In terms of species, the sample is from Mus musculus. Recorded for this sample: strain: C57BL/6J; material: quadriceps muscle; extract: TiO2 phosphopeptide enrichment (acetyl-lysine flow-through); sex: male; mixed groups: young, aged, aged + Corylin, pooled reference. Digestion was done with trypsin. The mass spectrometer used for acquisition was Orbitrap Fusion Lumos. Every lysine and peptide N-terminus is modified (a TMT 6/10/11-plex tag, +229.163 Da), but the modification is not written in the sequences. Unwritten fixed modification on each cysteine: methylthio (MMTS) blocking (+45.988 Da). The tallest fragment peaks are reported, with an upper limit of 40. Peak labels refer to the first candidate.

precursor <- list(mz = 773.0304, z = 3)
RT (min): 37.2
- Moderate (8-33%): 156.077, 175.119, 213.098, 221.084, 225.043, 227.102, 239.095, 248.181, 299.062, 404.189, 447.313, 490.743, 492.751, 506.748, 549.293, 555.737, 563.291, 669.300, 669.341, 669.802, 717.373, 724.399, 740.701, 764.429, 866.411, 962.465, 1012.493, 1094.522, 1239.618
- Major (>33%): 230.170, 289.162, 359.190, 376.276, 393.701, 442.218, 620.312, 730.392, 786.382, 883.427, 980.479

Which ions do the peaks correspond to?
- 175.12: y1
- 289.16: y2
- 404.19: y3
- 883.43: y8
- 442.22: y8(2+)
- 980.48: y9
- 490.74: y9(2+)
- 1094.52: y10
- 717.37: b4
- 359.19: b4(2+)
- 555.74: b7(2+)
- 669.30: b9(2+)
- 962.47: y9-H2O
- 393.70: b5-H3PO4(2+)
- 1012.49: b7-H3PO4
- 506.75: b7-H3PO4(2+)
- 563.29: b8-H3PO4(2+)
- 1239.62: b9-H3PO4
- 620.31: b9-H3PO4(2+)
- 227.10: PE internal
- 230.17: cleaved tag
- 669.80: b9(2+) 13C

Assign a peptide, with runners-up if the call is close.
SREDS(ph)PELNPPPGIDDNR - 0.99

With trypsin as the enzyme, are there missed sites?
The missed-cleavage count is 1, with no cut after R2.

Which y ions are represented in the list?
y1, y2, y3, y8, y9 and y10.

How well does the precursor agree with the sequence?
Computed m/z 773.0268, giving +4.6 ppm error.